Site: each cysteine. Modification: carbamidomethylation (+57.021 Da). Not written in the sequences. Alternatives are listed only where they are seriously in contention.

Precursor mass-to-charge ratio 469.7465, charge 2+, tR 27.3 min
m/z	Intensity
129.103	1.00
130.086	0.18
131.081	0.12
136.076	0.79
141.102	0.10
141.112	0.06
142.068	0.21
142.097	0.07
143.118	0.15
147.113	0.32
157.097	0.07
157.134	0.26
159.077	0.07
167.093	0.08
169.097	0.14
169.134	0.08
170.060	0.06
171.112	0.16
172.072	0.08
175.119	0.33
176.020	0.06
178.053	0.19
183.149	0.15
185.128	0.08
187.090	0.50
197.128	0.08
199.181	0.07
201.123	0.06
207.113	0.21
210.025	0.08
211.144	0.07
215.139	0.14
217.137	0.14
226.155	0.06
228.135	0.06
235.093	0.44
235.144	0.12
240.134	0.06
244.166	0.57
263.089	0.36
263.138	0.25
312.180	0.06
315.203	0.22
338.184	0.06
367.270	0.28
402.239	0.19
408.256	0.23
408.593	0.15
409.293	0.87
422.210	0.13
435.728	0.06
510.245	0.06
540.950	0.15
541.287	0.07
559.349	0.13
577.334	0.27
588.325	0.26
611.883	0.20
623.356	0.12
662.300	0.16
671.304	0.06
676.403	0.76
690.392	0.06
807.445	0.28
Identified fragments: 129.103: y1-H2O; 130.086: y1-NH3; 136.076: immonium Y; 147.113: y1; 226.155: y2-H2O; 235.093: a2; 244.166: y2; 263.089: b2; 315.203: y3; 577.334: y5; 676.403: y6; 807.445: y7
Sequence: MMVYVAPK
Confidence in the match: 0.99
Mods: none; Calculated mass: 937.4765 Da; Backbone bonds with an ion: 6 of 7; Taxon: Dictyostelium discoideum; Stretches of unproven order: Y4-V5

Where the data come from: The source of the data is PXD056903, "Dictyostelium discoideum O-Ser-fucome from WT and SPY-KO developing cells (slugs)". The sample analysed here came from Dictyostelium discoideum. Experimental condition: strain: AX3; genotype: wild type; treatment: immunoprecipitation with anti-O-Ser-fucose antibody; extract: anti-FOS immunoprecipitate. Protease used: trypsin. Fragmentation: HCD; instrument: Q Exactive Plus.